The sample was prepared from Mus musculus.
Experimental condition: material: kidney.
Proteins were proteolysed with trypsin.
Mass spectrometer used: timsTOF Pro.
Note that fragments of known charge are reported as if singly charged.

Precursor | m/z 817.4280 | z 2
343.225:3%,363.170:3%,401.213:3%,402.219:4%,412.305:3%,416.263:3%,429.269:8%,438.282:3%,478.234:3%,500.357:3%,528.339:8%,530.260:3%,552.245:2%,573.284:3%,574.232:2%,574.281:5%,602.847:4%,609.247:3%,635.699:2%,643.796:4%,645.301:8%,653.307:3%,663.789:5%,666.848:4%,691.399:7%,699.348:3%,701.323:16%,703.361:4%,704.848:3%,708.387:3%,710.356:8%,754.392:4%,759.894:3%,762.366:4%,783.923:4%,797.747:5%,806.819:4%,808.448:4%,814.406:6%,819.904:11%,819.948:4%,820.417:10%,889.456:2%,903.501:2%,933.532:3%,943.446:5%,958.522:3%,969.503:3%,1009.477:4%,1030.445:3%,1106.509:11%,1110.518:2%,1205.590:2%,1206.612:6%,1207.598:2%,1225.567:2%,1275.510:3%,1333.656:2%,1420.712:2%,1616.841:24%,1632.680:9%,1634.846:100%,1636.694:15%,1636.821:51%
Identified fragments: 401.213 = y3, 402.219 = b6-NH3 2+, 429.269 = b3, 528.339 = b4, 530.260 = y4, 691.399 = b5, 701.323 = y6, 710.356 = y11 2+, 814.406 = y7, 933.532 = b7, 943.446 = y8, 1106.509 = y9, 1205.590 = y10
Suggested sequence: ITK[+86.0368]VYELGNEPER
Posterior probability: 90%
Calculated monoisotopic mass: 1632.8359 Da
Cleavages seen: 8 of 12
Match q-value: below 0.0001
Species: Mus musculus
Residues the ladder does not order: I1-T2, G8-N9, P11-R13